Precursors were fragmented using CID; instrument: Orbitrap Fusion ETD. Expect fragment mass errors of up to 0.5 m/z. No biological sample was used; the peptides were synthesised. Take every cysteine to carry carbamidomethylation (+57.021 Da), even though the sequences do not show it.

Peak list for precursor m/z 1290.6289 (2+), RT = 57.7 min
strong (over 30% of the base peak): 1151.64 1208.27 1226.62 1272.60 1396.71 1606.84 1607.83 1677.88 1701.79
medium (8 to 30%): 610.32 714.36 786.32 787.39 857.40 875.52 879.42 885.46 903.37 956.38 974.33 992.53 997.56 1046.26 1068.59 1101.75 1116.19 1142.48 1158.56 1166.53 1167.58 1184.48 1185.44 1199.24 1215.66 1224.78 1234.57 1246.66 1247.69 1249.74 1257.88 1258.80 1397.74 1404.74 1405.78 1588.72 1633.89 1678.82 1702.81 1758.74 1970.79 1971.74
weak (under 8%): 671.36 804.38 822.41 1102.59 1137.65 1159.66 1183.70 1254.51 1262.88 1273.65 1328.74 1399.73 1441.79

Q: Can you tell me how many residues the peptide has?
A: 24 amino acid residues.

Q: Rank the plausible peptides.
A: VDDEEDTVAPLPGHLLGPDPYALF
Posterior probability: 99%

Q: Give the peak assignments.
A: y15+ 1606.84, y16+ 1677.88, y13+ 1396.71, b16+ 1701.79, b23++ 1208.27, y15+ isotope 1607.83, b22++ 1151.64, y16+ isotope 1678.82, y8+ 879.42, y13+ isotope 1397.74, b19+ 1970.79, b11+ 1184.48, b16+ isotope 1702.81, b9+ 974.33, b8+ 903.37, b17+ 1758.74, b9-H2O+ 956.38, b8-H2O+ 885.46, b11-H2O+ 1166.53, y5+ 610.32, b21++ 1116.19, b11+ isotope 1185.44, b19+ isotope 1971.74, b11-H2O+ isotope 1167.58, b15+ 1588.72, b7-H2O+ 786.32, y9+ 992.53, y22++ 1183.70, y7+ 822.41

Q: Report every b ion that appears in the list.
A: b8, b9, b11, b15, b16, b17, b19, b21, b22 and b23.